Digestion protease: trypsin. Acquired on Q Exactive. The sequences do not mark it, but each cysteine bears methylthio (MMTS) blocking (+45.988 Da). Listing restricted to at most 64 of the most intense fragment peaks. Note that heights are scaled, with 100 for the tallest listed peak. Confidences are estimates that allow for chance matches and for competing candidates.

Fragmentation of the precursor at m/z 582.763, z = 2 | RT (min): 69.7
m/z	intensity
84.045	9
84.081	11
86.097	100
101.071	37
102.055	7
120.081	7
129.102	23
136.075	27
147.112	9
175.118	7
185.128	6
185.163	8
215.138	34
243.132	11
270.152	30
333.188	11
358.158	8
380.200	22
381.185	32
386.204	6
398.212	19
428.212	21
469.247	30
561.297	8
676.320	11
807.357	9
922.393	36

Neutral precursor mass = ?
Computed: 1163.511 Da. Method: (m/z − 1.00728) × 2.

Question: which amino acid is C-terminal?
Arginine, i.e. R.

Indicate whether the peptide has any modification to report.
Nope.

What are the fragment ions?
84.05 Imm-E-H2O; 86.10 Imm-L/I; 102.06 Imm-E; 175.12 y1; 215.14 a2; 243.13 b2; 333.19 y3; 358.16 b3; 561.30 y5; 676.32 y6; 807.36 y7; 922.39 y8

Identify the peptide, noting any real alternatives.
LEDMDLDTGR
ID confidence: 99%
Other contenders: none

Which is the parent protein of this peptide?
Histidine permease (HIP1, P06775), residues 561 to 570.

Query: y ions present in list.
y1, y3, y5, y6, y7 and y8.

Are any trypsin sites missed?
It has none.